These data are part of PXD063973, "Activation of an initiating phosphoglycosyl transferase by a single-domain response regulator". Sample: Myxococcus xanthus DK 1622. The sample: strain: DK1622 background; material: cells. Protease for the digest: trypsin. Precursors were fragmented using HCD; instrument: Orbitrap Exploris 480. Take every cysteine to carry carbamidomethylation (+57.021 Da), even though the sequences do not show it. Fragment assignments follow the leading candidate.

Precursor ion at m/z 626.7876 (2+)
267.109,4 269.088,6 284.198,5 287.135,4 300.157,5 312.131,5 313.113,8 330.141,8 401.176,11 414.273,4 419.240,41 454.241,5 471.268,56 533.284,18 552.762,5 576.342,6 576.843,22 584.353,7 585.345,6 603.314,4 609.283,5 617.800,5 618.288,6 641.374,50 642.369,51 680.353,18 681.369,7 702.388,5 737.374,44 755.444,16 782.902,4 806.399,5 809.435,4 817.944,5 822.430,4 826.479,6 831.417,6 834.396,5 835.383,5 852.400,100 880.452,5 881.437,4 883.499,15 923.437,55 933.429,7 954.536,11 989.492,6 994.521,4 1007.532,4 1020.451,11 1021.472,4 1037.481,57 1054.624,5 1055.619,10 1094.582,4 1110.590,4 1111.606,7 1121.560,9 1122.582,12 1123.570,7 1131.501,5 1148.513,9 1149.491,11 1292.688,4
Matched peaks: y7 (852.400) | y9 (1037.481) | y8 (923.437) | y6 (737.374) | y3 (419.240) | y5 (680.353) | y4 (533.284) | b4 (401.176) | y9-NH3 (1020.451) | b3 (330.141) | b3-NH3 (313.113) | b3-H2O (312.131) | int TNA (287.135)
Leading candidate: NTNAN[Deamidated]GFNPFR (99%)
PTMs: deamidation on N5
Elemental formula: C54H77N17O18
Bond coverage: 7 of 10
Species: Myxococcus xanthus
Observed mass: 1251.561 Da
Order not shown by the fragments: N1-T2, P9-R11